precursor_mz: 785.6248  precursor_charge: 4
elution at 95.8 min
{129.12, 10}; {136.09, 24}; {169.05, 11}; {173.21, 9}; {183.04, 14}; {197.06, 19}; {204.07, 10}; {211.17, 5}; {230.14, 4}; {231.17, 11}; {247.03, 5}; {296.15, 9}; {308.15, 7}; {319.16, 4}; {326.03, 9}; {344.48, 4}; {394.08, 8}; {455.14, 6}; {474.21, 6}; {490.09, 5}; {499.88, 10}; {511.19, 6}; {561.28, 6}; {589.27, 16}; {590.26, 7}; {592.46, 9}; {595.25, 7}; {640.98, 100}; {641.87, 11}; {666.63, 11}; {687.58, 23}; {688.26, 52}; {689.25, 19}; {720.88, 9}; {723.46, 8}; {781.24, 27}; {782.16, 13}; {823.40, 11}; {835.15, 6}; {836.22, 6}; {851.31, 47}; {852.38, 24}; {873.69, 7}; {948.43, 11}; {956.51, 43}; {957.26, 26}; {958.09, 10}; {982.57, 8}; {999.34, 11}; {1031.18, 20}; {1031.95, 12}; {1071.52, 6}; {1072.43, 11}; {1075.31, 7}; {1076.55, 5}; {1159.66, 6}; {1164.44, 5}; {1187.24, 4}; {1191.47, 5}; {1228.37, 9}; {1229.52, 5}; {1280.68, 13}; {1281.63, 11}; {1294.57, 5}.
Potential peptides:
1. RGFEVVYM[+15.9949]TEPIDEYCVQQLKEFDGK (0.99)
Molecular formula: C140H211N33O45S2
Share of listed intensity explained: 42%
Cleavages seen: 12 of 25
Measured neutral mass: 3138.470 Da
Peak identities:
ion	m/z
y2	204.07
y3	319.16
y5	595.25
y6	723.46
y7	836.22
y10	1191.47
y11	1294.57
y16++	956.51
b4	490.09
b5	589.27
b6	688.26
b8++	499.88
b10	1228.37
b2-NH3	197.06
a5	561.28
a7	823.40
a1 or y1-H2O	129.12
b7 or y14++	851.31
parent-H2O++++	781.24
imm. Y	136.09
b5 M+1	590.26
b6 M+1	689.25
b10 M+1	1229.52

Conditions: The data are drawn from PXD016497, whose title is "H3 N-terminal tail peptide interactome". Species sampled: Xenopus laevis. Sample conditions: material: egg extract; extract: biotinylated H3.3 N-terminal tail peptide pull-down, streptavidin beads. Protease used: trypsin. Instrument and fragmentation method: Orbitrap Fusion, HCD. The fragment scans are low resolution (about ±0.5 m/z).